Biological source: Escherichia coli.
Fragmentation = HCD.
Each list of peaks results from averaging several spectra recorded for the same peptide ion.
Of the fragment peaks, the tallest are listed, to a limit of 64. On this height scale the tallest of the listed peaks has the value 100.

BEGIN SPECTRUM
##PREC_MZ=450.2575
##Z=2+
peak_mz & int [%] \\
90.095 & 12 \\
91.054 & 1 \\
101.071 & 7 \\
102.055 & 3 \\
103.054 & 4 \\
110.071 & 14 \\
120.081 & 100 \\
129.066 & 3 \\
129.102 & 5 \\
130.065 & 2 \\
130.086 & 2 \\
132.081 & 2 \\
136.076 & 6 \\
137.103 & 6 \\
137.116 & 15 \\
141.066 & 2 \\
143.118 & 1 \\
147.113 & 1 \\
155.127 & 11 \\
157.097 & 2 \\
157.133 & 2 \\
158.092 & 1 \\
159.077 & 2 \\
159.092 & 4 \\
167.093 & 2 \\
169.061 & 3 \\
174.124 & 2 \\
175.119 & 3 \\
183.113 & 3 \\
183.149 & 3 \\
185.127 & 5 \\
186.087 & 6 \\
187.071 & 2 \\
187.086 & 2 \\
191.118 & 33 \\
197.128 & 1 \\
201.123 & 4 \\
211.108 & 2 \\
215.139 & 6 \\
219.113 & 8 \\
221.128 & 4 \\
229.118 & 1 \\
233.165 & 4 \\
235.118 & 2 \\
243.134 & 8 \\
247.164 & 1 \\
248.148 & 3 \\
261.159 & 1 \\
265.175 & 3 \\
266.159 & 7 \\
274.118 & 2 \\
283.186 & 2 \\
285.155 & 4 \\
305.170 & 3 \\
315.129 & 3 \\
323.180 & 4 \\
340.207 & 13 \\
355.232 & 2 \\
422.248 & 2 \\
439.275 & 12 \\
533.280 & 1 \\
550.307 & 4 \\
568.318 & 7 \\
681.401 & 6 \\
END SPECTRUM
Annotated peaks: {"y1 +K[Label:13C(6)15N(2)]": 155.127, "y2 +Q": 283.186, "y3 +G": 340.207, "y4 +V": 439.275, "y5 +E": 568.318, "y6 +I": 681.401, "b2 +AF": 219.113, "y1-H2O": 137.116, "y2-H2O": 265.175, "y2-NH3": 266.159, "y3-NH3": 323.180, "y4-NH3": 422.248, "y5-H2O": 550.307, "a2": 191.118, "internal-VG-CO": 129.102, "internal-VG": 157.097, "internal-GQ-CO": 158.092, "internal-GQ": 186.087, "internal-EV-CO": 201.123, "internal-EV-H2O": 211.108, "internal-IE-CO": 215.139, "internal-EV": 229.118, "internal-FI-CO": 233.165, "internal-IE": 243.134, "internal-FI": 261.159, "internal-VGQ": 285.155, "imm(Q)": 101.071, "imm(E)": 102.055, "imm(F)": 120.081}
Candidates: {"AFIEVGQK[Label:13C(6)15N(2)]": "99%"}
Calculated mass: 898.5004 Da | Share of listed intensity explained: 72% | Bond coverage: 6 of 7 | Protein match: Biotin carboxyl carrier protein of acetyl-CoA carboxylase (accB, P0ABD8) | Residues: 101-108 | Taxon: Escherichia coli